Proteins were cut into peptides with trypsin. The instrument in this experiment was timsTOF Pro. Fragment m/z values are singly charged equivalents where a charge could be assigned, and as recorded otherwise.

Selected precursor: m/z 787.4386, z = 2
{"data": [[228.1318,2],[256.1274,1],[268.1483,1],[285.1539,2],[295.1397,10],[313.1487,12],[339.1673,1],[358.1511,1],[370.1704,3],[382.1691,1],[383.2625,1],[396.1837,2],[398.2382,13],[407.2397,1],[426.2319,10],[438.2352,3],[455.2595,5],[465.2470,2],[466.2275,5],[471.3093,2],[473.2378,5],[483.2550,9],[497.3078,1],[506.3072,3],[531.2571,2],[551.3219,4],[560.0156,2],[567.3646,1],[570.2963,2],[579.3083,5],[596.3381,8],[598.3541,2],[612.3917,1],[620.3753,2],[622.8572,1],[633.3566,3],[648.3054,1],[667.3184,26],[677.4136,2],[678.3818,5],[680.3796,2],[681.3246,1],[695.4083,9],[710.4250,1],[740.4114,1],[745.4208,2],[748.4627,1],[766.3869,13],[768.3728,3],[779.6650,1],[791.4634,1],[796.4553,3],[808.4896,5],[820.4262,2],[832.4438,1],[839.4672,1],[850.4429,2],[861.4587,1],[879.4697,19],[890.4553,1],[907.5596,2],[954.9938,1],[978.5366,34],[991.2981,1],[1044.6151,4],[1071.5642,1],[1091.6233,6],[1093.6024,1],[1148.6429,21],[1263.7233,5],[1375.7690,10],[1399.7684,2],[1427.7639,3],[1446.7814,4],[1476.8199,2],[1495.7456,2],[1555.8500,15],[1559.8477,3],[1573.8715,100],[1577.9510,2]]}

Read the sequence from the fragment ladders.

Precursor: m/z 787.4386; charge: 2+; neutral mass: 1572.863 Da.

y ions read from the C-terminal end; the starting point is water plus a proton (19.018):
y? 473.2378: +454.2200 = a gap, left open
y? 667.3184: +194.0806 = a gap that could be G + H
y? 766.3869: +99.0685 = V
y? 879.4697: +113.0828 = L/I
y? 978.5366: +99.0669 = V
y? 1091.6233: +113.0867 = L/I
y? 1148.6429: +57.0196 = G
y? 1375.7690: +227.1261 = a gap that could be A + R, or L/I + N, or Q + V
y? 1476.8199: +101.0509 = T
Subtract the last y ion from the whole peptide (MH+): 97.05 = P

b ions read from the N-terminal end; the starting point is a proton (1.007):
b? 313.1487: +312.1414 = a gap, left open
b? 426.2319: +113.0832 = L/I
b? 483.2550: +57.0231 = G
b? 596.3381: +113.0831 = L/I
b? 695.4083: +99.0702 = V
b? 808.4896: +113.0813 = L/I
b? 907.5596: +99.0700 = V
b? 1044.6151: +137.0555 = H
b? 1427.7639: +383.1488 = a gap, left open
Spacing between the final b ion and MH+ minus water: 128.10 = K

The complement of y 1375.7690 lies 114.04 from b 313.1487: N
The complement of y 473.2378 lies 57.02 from b 1044.6151: G
The complement of y 473.2378 lies 326.12 from b 1427.7639: tentatively Y + Y

That gives PTNLGLVLVHG<gap 326.12>K; these steps do not settle the rest. L is written for L/I.

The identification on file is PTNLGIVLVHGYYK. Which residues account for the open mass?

YY accounts for the 326.12 gap (calc. 326.127).
Peptide mass: 1572.866 Da (calculated).

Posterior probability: 99%
Peaks accounted for: 228.13 = int. NL | 285.15 = a(3)+ | 295.14 = b(3)-H2O+ | 313.15 = b(3)+ | 358.15 = int. HGY | 383.26 = int. LGIV | 398.24 = a(4)+ | 407.24 = int. LVHG | 426.23 = b(4)+ | 455.26 = a(5)+ | 465.25 = b(5)-H2O+ | 466.23 = b(5)-NH3+ | 473.24 = y(3)+ | 483.26 = b(5)+ | 551.32 = b(11)++ | 579.31 = b(6)-NH3+ | 596.34 = b(6)+ | 622.86 = y(11)-NH3++ | 667.32 = y(5)+ | 678.38 = b(7)-NH3+ | 695.41 = b(7)+ | 766.39 = y(6)+ | 791.46 = b(8)-NH3+ | 808.49 = b(8)+ | 879.47 = y(7)+ | 907.56 = b(9)+ | 978.54 = y(8)+ | 1044.62 = b(10)+ | 1091.62 = y(9)+ | 1148.64 = y(10)+ | 1375.77 = y(12)+ | 1399.77 = a(13)+ | 1427.76 = b(13)+ | 1476.82 = y(13)+ | 1573.87 = precursor+